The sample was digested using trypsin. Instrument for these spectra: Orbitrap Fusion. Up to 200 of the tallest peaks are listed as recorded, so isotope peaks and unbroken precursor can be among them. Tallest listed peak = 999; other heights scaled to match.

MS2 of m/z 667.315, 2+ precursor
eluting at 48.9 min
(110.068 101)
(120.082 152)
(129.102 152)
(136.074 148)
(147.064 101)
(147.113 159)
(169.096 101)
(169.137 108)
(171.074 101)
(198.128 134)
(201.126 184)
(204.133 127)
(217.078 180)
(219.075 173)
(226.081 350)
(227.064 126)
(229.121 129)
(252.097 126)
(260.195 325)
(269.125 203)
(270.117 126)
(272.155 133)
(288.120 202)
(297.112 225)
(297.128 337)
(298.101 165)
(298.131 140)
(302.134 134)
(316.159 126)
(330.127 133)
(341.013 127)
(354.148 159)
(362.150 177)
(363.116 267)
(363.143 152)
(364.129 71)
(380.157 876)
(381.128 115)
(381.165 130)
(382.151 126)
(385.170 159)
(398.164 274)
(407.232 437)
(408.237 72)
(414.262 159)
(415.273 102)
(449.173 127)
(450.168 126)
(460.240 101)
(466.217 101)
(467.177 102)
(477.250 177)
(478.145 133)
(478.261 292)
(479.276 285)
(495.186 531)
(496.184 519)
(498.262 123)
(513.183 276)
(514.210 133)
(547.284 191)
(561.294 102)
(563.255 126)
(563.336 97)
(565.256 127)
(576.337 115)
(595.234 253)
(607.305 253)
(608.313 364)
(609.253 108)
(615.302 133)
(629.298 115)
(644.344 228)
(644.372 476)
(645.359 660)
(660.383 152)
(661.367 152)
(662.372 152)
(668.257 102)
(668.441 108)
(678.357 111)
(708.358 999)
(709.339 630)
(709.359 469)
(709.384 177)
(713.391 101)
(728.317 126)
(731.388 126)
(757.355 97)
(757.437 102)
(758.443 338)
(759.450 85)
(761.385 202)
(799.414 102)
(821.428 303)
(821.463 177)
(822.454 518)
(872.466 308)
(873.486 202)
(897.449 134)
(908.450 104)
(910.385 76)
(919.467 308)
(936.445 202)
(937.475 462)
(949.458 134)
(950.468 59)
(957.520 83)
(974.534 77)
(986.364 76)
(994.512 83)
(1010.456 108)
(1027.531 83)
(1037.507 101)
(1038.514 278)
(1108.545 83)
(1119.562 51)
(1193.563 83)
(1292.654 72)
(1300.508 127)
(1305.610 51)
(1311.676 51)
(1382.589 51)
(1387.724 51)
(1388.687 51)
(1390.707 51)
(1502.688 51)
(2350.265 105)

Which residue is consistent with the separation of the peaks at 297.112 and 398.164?
With a residue mass of 101.048, threonine (T) matches the gap of 101.052.

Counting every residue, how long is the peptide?
Peptide length = 12 residues.

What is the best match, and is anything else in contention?
(-17.03)-QNATDITEAM(+15.99)LK [0.99]

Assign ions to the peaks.
147.113 [y1]; 260.195 [y2]; 407.232 [y3]; 478.261 [y4]; 607.305 [y5]; 708.358 [y6]; 821.428 [y7]; 1037.507 [y9]; 1108.545 [y10]; 226.081 [b2]; 297.112 [b3]; 398.164 [b4]; 513.183 [b5]; 129.102 [y1-H2O]; 757.437 [y7-CH4SO]; 872.466 [y8-CH4SO]; 380.157 [b4-H2O]; 495.186 [b5-H2O]; 609.253 [b6-NH3]; 910.385 [b9-NH3]; 269.125 [a3]; 302.134 [int(TEA)]; 408.237 [y3 iso1]; 709.359 [y6 iso1]

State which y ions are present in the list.
y1, y2, y3, y4, y5, y6, y7, y9 and y10.